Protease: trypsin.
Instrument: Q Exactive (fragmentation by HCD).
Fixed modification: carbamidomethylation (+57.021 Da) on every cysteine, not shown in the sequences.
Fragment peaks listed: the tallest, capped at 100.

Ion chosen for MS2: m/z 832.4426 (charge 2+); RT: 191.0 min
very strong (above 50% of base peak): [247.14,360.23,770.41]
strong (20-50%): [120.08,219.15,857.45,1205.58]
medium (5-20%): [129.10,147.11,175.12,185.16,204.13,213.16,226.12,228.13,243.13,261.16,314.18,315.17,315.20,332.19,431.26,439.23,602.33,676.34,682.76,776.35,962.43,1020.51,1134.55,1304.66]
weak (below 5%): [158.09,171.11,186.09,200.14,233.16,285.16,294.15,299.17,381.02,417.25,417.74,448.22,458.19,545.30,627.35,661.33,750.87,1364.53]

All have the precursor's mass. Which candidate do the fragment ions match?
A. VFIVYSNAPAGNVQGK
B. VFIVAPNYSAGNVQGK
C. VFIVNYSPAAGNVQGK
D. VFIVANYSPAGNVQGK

(D)
The number of matched b and y ions is 11 for A, 11 for B, 10 for C and 14 for D.

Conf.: 0.99
Marked peaks:
247.14 → b2
770.41 → y8
360.23 → b3
857.45 → y9
219.15 → a2
120.08 → imm. F
1205.58 → y12
431.26 → y4
332.19 → y3
228.13 → internal-VQ
129.10 → y1-H2O
204.13 → y2
1304.66 → y13
185.16 → internal-IV-CO
602.33 → y6
1020.51 → y10
1134.55 → y11
315.17 → y3-NH3
147.11 → y1
226.12 → internal-PAG
213.16 → internal-IV
261.16 → internal-FI
439.23 → internal-PAGNV
314.18 → y3-H2O
627.35 → b6-NH3
448.22 → internal-VANY
171.11 → internal-VA
233.16 → internal-FI-CO
545.30 → y5
186.09 → internal-AN
200.14 → internal-VQ-CO
158.09 → internal-AN-CO